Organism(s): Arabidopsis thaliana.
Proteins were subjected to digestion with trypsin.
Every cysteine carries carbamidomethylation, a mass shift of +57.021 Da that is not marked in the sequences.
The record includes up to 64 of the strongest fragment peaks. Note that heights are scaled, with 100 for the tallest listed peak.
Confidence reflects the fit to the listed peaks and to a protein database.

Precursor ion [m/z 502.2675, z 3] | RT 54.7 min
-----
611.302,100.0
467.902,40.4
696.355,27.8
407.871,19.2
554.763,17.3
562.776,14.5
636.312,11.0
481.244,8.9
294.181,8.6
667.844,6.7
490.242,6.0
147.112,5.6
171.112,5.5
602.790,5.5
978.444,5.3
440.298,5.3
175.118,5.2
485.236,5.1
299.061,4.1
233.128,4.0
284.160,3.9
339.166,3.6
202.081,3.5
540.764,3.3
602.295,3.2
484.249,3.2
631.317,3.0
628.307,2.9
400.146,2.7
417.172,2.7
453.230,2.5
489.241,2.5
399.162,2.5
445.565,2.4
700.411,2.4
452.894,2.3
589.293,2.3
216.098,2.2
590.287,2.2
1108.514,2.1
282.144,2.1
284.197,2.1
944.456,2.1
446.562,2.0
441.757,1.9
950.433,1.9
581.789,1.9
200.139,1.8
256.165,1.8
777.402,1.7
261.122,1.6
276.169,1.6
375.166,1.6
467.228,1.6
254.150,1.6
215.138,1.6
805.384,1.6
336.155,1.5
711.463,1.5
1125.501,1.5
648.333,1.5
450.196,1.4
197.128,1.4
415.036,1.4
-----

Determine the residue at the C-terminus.
Arginine, written R.

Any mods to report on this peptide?
No.

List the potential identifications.
LGLPYNTTAENRR
Confidence in the match: firm

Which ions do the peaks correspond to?
171.11 = b2, 175.12 = y1, 216.10 = NT internal, 233.13 = PY-CO internal, 261.12 = PY internal, 284.20 = b3, 375.17 = PYN internal, 407.87 = y10^3+, 445.57 = y11^3+, 481.24 = y8^2+, 562.78 = y9^2+, 602.30 = y10-H2O^2+, 602.79 = y10-NH3^2+, 611.30 = y10^2+, 667.84 = y11^2+, 696.36 = y12^2+, 944.46 = y8-NH3